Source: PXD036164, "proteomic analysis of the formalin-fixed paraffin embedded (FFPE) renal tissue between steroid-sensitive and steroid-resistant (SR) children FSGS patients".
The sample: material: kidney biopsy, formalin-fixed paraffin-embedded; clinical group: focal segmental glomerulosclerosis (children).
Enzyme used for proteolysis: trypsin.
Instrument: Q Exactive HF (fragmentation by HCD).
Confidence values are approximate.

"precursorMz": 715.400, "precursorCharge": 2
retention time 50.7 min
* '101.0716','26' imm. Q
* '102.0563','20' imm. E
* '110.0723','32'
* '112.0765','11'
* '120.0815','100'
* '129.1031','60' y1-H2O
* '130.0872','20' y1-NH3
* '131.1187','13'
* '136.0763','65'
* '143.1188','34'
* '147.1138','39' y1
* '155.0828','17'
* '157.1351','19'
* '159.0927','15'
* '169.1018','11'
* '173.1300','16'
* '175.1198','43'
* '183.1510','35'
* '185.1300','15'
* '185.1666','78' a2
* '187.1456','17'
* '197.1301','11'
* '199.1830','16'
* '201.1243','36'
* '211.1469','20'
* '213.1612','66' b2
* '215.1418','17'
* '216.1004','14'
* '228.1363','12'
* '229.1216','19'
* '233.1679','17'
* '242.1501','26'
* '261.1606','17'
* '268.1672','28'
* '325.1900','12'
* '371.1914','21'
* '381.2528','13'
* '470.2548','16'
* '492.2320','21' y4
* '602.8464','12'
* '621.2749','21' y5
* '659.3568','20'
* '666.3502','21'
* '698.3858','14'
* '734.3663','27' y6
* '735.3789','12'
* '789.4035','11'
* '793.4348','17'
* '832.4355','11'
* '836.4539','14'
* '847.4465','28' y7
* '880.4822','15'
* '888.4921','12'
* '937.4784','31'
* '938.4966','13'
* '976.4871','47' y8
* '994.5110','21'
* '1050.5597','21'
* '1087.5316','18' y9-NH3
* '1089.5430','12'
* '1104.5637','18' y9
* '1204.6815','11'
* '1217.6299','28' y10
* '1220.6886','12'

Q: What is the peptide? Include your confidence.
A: LVLQEILESEEK
Match confidence: confident, 99%
Runners-up: none close

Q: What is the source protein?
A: PDZ and LIM domain protein 1 (PDLIM1, O00151), residues 217 to 228.

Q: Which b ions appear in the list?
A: b2.

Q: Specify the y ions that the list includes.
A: y1, y4, y5, y6, y7, y8, y9 and y10.